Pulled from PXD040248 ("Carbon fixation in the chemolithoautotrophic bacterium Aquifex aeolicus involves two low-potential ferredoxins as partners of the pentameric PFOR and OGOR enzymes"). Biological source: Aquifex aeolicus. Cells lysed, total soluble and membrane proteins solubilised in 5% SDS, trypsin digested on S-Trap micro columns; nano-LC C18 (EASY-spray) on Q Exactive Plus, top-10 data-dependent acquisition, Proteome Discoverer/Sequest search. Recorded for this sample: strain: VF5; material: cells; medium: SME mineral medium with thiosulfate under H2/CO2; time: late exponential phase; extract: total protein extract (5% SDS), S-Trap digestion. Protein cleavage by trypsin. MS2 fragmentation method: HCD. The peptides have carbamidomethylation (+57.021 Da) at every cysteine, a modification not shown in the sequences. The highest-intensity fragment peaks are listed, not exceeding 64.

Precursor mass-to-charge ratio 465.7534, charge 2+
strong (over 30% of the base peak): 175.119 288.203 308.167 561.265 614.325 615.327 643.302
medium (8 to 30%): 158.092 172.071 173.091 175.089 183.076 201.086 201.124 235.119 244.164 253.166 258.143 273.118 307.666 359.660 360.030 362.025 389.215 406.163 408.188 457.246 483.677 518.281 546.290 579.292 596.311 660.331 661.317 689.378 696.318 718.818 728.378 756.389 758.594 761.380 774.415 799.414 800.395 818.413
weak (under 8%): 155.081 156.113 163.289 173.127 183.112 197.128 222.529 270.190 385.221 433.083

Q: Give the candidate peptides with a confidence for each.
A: {"IRDEELR": "85%"}

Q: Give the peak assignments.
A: y1-NH3 = 158.092 | y1 = 175.119 | b2-NH3 = 253.166 | b2 = 270.190 | y2 = 288.203 | b3 = 385.221 | precursor-NH3²⁺ = 457.246 | y4 = 546.290 | b5 = 643.302 | y5 = 661.317 | b6 = 756.389 | y6-H2O = 799.414 | y6-NH3 = 800.395

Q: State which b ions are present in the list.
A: b2, b3, b5 and b6.

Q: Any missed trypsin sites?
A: 1 missed: after R2.

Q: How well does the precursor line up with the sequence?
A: With a calculated m/z of 465.7538, the error comes to -0.9 ppm.

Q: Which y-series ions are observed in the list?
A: y1, y2, y4 and y5.